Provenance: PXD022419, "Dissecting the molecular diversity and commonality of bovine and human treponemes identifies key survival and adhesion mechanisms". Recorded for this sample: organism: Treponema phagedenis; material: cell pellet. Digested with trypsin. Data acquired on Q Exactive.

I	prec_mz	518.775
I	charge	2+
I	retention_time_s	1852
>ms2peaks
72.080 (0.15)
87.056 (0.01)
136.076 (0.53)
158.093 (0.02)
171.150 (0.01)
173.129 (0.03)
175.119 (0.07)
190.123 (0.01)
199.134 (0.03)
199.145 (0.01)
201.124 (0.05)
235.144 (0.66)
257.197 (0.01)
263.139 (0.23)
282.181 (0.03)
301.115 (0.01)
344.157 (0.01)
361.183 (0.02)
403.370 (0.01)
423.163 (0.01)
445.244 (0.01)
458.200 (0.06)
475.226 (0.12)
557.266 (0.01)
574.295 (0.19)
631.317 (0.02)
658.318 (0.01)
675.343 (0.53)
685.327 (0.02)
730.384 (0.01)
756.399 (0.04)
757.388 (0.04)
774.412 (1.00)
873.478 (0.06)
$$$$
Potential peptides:
1. YVVTVNGER | 0.99
Modifications: none
Molecular formula: C45H73N13O15
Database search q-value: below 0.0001
Residues whose order the peaks leave open: G7-E8
Fragment matches:
- 175.119: y1
- 361.183: y3
- 475.226: y4
- 574.295: y5
- 675.343: y6
- 774.412: y7
- 873.478: y8
- 263.139: b2
- 158.093: y1-NH3
- 344.157: y3-NH3
- 458.200: y4-NH3
- 557.266: y5-NH3
- 658.318: y6-NH3
- 756.399: y7-H2O
- 757.388: y7-NH3
- 445.244: b4-H2O
- 235.144: a2
- 171.150: internal VV-CO
- 173.129: internal VT-CO
- 199.145: internal VV
- 201.124: internal VT
- 301.115: internal NGE
- 72.080: imm V
- 87.056: imm N
- 136.076: imm Y